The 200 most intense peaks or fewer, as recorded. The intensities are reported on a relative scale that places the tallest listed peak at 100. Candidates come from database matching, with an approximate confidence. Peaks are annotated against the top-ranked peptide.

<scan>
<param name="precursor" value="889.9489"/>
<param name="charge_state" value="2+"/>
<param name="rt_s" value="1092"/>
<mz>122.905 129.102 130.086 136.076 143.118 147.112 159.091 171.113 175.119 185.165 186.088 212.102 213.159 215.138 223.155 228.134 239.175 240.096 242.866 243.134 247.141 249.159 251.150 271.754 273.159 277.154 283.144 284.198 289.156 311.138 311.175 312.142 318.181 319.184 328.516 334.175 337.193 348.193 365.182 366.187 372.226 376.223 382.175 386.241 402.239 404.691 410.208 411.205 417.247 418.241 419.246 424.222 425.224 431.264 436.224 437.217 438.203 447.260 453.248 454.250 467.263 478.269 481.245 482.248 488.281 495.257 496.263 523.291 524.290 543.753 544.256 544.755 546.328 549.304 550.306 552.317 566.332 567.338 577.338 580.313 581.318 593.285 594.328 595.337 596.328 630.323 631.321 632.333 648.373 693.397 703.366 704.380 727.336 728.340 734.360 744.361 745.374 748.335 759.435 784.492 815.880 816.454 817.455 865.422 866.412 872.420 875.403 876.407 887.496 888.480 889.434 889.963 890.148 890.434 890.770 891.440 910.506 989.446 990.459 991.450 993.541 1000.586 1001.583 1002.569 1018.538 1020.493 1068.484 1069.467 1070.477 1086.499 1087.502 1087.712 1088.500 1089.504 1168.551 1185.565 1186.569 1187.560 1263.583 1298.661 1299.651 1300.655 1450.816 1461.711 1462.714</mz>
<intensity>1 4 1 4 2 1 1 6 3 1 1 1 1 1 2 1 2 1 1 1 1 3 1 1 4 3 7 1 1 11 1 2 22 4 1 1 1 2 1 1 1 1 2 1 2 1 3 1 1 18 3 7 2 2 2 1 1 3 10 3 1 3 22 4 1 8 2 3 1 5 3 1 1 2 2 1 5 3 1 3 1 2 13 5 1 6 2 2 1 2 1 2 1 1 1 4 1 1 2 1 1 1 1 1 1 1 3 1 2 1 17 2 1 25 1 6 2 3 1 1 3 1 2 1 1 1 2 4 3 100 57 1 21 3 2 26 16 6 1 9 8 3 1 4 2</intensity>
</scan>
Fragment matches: 175.119 is y1; 418.241 is y4; 630.323 is y6; 744.361 is y7; 875.403 is y8; 438.203 is y8 2+; 989.446 is y9; 1086.499 is y10; 543.753 is y10 2+; 1185.565 is y11; 593.285 is y11 2+; 1298.661 is y12; 1461.711 is y13; 171.113 is b2; 318.181 is b3; 481.245 is b4; 594.328 is b5; 693.397 is b6; 727.336 is y7-NH3; 1068.484 is y10-H2O; 1069.467 is y10-NH3; 1168.551 is y11-NH3; 143.118 is a2; 453.248 is a4; 566.332 is a5; 185.165 is internal-IV-CO; 212.102 is internal-PN; 213.159 is internal-IV; 247.141 is internal-VF; 249.159 is internal-YI-CO; 277.154 is internal-YI; 283.144 is internal-FY-CO; 311.138 is internal-FY; 376.223 is internal-YIV; 410.208 is internal-VFY; 424.222 is internal-FYI; 523.291 is internal-VFYI; 136.076 is imm Y; 312.142 is internal-FY isotope; 319.184 is b3 isotope; 419.246 is y4 isotope; 425.224 is internal-FYI isotope; 454.250 is a4 isotope; 482.248 is b4 isotope; 524.290 is internal-VFYI isotope; 544.256 is y10 2+ isotope; 544.755 is y10 2+ 2nd isotope; 567.338 is a5 isotope; 595.337 is b5 isotope; 631.321 is y6 isotope; 728.340 is y7-NH3 isotope; 876.407 is y8 isotope; 1070.477 is y10-NH3 isotope; 1087.502 is y10 isotope; 1088.500 is y10 2nd isotope; 1089.504 is y10 3rd isotope; 1186.569 is y11 isotope; 1462.714 is y13 isotope
Proposed sequence: AVFYIVPNMNPDGSVR
Confidence: 0.99
Modifications: none
Chemical formula: C80H123N21O23S
Theoretical neutral mass: 1777.8821 Da
Error: +0.6 ppm
Matched intensity: 71%
Bond coverage: 11 of 15
Neutral mass: 1777.883 Da

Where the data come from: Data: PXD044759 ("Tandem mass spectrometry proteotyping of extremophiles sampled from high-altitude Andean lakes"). Sample conditions: organism: unclassified Chromatiaceae bacterium; strain: isolate SS13; material: cells. Peptides were generated by digestion with trypsin. For these measurements the instrument was Q Exactive HF.